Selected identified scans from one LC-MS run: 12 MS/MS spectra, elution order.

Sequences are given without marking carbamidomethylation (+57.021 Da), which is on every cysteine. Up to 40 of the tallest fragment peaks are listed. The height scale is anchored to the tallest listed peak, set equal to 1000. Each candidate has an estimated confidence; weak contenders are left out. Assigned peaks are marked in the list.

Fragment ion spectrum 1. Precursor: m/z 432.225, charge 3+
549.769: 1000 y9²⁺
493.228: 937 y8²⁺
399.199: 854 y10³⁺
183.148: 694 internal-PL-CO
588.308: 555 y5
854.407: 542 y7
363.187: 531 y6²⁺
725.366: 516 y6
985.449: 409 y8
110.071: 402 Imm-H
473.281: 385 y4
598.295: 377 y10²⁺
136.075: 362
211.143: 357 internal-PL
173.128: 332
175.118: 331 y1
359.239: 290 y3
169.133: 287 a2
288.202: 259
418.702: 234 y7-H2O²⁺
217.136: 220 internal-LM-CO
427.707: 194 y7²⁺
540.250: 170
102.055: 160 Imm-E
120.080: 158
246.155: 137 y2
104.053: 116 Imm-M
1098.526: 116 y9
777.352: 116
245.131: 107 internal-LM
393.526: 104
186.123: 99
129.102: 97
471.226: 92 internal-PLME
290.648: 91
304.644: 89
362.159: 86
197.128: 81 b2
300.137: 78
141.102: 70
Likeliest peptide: VPLMEHDNIAR, 0.99

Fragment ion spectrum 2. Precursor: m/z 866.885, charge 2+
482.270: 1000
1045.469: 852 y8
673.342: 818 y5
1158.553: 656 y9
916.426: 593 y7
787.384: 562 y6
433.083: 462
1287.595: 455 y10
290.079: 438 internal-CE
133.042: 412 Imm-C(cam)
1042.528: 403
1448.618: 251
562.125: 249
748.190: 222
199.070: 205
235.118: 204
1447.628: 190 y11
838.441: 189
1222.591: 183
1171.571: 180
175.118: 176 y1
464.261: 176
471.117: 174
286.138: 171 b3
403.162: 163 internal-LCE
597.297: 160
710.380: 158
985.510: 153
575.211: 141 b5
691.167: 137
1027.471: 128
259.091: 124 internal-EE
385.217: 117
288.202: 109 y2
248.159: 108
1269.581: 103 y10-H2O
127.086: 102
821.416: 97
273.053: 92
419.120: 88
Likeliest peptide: GDLCELEENPCQLR, 0.99

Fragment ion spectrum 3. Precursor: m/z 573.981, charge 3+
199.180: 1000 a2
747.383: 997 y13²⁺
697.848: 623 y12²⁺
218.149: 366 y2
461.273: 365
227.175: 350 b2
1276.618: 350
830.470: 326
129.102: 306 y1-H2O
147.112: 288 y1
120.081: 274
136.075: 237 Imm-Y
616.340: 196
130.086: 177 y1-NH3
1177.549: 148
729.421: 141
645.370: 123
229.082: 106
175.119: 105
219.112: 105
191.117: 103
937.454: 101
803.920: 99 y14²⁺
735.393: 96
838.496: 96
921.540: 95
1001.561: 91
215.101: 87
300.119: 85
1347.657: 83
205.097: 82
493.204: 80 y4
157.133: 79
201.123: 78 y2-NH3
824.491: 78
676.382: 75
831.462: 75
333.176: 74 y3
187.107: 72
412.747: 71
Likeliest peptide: LIVGLMRPLAYCDAK, 0.99

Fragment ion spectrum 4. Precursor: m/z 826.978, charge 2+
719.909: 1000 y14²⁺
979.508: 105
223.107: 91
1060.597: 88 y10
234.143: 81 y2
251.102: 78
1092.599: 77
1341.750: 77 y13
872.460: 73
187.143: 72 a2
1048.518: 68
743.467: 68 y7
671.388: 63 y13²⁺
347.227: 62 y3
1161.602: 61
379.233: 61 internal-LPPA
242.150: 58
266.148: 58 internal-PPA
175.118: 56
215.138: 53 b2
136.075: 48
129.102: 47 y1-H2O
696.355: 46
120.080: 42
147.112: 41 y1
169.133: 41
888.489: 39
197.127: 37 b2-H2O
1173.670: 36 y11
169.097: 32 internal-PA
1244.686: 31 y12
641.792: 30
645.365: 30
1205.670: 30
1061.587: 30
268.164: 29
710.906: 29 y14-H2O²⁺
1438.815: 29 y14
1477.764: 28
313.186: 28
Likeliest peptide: TLPPAISTEPSVILSK, 0.99

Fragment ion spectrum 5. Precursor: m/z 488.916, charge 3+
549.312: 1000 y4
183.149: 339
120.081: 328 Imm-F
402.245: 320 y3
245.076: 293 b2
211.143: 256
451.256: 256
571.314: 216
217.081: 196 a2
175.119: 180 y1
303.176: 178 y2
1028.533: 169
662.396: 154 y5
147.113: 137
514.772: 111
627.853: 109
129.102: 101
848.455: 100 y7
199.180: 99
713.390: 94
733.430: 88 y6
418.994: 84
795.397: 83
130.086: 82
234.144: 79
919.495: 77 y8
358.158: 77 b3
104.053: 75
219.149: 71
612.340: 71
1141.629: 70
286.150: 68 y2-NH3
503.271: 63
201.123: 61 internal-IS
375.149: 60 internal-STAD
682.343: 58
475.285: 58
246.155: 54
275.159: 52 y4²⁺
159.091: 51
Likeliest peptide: DEISTADAIFVQR, 0.99
Looks chimeric with: IPLLSDLTHQISK (3+), giving y1 147.113, b2 211.143, y2 234.144, y4 475.285, y5 612.340, y6 713.390, y9 1028.533

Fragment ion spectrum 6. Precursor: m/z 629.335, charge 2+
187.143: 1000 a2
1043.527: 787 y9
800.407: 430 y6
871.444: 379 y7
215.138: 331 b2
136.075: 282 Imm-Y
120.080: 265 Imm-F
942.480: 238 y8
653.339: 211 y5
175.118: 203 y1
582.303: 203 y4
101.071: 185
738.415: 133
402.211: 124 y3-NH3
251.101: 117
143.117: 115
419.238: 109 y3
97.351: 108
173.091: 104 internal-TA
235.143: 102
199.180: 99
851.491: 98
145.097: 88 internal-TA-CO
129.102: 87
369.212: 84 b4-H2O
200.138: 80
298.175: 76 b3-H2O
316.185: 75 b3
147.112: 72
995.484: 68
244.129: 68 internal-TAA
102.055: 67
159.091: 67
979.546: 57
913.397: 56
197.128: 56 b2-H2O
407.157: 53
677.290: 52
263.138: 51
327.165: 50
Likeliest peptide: TITAAFAYPFR, 0.99

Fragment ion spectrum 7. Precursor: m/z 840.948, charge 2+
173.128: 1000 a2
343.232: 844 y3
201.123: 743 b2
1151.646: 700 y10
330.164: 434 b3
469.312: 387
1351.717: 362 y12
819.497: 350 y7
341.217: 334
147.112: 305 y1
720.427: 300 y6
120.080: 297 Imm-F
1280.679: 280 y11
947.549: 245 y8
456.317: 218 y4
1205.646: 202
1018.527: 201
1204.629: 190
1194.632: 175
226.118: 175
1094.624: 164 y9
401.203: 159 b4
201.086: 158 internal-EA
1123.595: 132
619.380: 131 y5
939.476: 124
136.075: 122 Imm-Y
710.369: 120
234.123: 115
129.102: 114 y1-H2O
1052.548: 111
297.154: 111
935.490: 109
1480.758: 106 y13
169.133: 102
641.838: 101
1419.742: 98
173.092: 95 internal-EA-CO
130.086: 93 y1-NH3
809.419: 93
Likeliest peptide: SLEAEGFQVTYLPVK, 0.99

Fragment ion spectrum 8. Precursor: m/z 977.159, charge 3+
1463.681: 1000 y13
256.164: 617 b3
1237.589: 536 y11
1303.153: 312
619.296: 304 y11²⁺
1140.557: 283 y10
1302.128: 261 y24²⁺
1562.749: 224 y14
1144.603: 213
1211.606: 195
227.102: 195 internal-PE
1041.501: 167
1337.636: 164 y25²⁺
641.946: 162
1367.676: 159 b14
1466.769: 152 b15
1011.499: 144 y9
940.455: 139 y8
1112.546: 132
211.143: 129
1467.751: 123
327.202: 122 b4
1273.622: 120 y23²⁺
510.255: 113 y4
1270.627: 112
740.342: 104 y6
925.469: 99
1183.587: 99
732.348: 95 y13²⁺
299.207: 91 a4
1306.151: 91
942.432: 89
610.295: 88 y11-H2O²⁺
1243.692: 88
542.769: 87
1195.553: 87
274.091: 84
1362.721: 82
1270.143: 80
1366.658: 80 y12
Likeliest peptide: AALAGGTTM[Oxidation]IIDHVVPEPEASLTEAYEK, 0.90

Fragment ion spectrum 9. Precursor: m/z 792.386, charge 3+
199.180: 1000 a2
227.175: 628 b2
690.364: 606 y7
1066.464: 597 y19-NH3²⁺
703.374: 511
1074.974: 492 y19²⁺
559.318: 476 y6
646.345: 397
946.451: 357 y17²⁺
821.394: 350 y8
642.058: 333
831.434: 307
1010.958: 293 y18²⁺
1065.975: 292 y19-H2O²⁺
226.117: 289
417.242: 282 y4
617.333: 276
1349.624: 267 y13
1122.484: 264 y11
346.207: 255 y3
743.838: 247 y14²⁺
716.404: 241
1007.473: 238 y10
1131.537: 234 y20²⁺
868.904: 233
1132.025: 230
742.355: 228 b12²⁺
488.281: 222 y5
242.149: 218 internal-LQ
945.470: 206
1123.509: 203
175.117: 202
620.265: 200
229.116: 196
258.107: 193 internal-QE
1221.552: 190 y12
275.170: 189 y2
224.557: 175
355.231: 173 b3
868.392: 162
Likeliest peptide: ILQEYIEHQVDDAMMAAAAQK, 0.99

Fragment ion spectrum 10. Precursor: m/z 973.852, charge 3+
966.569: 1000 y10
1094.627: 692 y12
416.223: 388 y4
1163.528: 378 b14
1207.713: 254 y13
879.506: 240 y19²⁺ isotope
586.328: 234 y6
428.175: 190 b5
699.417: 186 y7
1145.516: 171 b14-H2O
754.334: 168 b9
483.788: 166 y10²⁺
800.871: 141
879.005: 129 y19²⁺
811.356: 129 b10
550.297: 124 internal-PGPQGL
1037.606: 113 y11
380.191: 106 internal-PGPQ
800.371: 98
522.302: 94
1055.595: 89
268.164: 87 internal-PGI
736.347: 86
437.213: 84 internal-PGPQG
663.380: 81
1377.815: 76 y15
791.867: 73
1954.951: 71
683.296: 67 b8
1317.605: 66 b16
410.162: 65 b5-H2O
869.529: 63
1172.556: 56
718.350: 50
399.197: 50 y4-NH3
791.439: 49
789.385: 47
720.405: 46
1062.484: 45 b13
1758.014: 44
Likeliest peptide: GPSGEPGTAGPPGTPGPQGLLGAPGILGLPGSR, 0.99

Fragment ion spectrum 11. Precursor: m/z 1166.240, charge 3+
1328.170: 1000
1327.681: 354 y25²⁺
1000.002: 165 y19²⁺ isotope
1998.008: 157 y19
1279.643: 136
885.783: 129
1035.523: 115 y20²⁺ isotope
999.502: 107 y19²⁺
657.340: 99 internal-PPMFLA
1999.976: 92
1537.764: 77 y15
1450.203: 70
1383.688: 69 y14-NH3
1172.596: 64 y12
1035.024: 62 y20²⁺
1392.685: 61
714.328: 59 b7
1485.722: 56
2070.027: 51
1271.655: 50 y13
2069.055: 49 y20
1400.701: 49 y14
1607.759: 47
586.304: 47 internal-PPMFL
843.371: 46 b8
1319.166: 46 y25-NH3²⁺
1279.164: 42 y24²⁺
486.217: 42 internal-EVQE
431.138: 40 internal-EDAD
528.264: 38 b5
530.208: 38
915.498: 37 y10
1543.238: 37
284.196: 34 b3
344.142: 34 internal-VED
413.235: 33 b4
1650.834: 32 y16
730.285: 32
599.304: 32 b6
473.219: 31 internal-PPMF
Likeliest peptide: IAVEDADEPPMFLAPSYIHEVQENAAAGTVVGR, 0.90

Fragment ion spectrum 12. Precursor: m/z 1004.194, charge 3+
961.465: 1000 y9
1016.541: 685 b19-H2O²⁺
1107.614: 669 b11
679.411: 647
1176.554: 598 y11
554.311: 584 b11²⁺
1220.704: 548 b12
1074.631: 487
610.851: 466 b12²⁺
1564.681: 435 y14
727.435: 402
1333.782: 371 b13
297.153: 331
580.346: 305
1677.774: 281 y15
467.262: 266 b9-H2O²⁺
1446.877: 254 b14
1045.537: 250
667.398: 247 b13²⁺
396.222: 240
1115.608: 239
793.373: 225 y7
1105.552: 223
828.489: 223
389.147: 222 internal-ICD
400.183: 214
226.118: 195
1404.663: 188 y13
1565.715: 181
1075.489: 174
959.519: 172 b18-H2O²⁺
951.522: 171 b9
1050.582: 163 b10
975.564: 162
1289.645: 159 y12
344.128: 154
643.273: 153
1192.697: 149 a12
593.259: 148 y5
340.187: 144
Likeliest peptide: LGRPTLPSEVGIIICDITNPASLDEMAK, 0.90

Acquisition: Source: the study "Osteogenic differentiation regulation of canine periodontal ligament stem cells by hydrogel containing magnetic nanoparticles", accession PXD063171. Derived from Canis lupus lupus. Recorded for this sample: material: periodontal ligament stem cells. enzyme=trypsin. The experiment used Q Exactive as its mass spectrometer.